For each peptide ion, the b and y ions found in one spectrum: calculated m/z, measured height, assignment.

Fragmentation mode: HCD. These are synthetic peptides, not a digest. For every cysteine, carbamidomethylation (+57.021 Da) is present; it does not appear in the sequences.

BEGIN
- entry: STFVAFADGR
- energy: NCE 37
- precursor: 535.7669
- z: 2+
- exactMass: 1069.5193
# mz  INTENSITY  assignment
636.3100  100  y6+
232.1404  77  y2+
735.3784  42  y7+
565.2729  40  y5+
882.4468  24  y8+
418.2045  14  y4+
189.0870  11  b2+
336.1554  10  b3+
175.1190  7  y1+
347.1674  6  y3+
435.2238  2  b4+
END

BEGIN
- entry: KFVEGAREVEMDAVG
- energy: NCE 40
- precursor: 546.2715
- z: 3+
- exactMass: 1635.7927
# mz  INTENSITY  assignment
573.3011  100  b10++
696.3348  91  b12++
175.1077  60  y2+
276.1707  33  b2+
508.7798  25  b9++
375.2391  24  b3+
638.8214  22  b11++
1145.5950  19  b10+
459.2456  19  b8++
1391.6624  13  b12+
917.4839  10  b8+
731.8534  8  b13++
END

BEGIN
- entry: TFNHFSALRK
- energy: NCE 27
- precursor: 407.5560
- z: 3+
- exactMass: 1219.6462
# mz  INTENSITY  assignment
486.7723  100  y8++
574.3671  50  y5+
721.4355  48  y6+
429.7509  48  y7++
487.3351  13  y4+
416.2980  11  y3+
147.1128  10  y1+
249.1234  9  b2+
361.2214  8  y6++
500.2252  6  b4+
858.4944  5  y7+
303.2139  4  y2+
244.1712  4  y4++
287.6872  3  y5++
250.6162  2  b4++
537.7776  2  b9++
324.1505  1  b5++
363.1663  1  b3+
END

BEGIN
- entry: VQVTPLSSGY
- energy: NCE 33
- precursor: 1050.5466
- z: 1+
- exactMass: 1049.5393
# mz  INTENSITY  assignment
623.3035  100  y6+
228.1343  46  b2+
327.2027  20  b3+
428.2504  16  b4+
413.1667  15  y4+
724.3512  15  y7+
239.1026  11  y2+
525.3031  6  b5+
526.2507  4  y5+
326.1347  4  y3+
638.3872  3  b6+
182.0812  2  y1+
725.4192  2  b7+
812.4512  1  b8+
869.4727  1  b9+
823.4196  1  y8+
END

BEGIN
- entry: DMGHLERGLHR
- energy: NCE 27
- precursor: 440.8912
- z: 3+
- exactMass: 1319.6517
# mz  INTENSITY  assignment
537.7994  100  y9++
440.7592  23  y7++
509.2887  13  y8++
175.1190  9  y1+
384.2172  5  y6++
247.0747  4  b2+
603.3196  3  y10++
319.6959  3  y5++
482.2834  2  y4+
573.7773  2  b10++
554.2391  1  b5+
304.0962  1  b3+
420.1951  1  b7++
1009.4884  1  b9+
312.1779  1  y2+
638.3845  1  y5+
448.7058  1  b8++
683.2817  1  b6+
505.2478  1  b9++
221.0812  1  b4++
END

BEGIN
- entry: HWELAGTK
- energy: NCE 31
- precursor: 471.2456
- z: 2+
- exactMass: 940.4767
# mz  INTENSITY  assignment
804.4250  100  y7+
324.1455  66  b2+
618.3457  62  y6+
147.1128  39  y1+
305.1819  34  y3+
376.2191  32  y4+
489.3031  32  y5+
694.3307  26  b6+
566.2722  23  b4+
248.1605  21  y2+
453.1881  19  b3+
637.3093  15  b5+
795.3784  7  b7+
398.1928  2  b7++
319.1583  2  b5++
402.7162  1  y7++
283.6397  1  b4++
END

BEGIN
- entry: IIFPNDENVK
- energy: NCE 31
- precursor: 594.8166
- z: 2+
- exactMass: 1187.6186
# mz  INTENSITY  assignment
815.3893  100  y7+
962.4578  75  y8+
227.1754  61  b2+
408.1983  58  y7++
481.7325  52  y8++
718.3366  19  y6+
1075.5419  7  y9+
604.2937  5  y5+
147.1128  5  y1+
360.2242  5  y3+
489.2667  4  y4+
374.2438  3  b3+
246.1812  1  y2+
END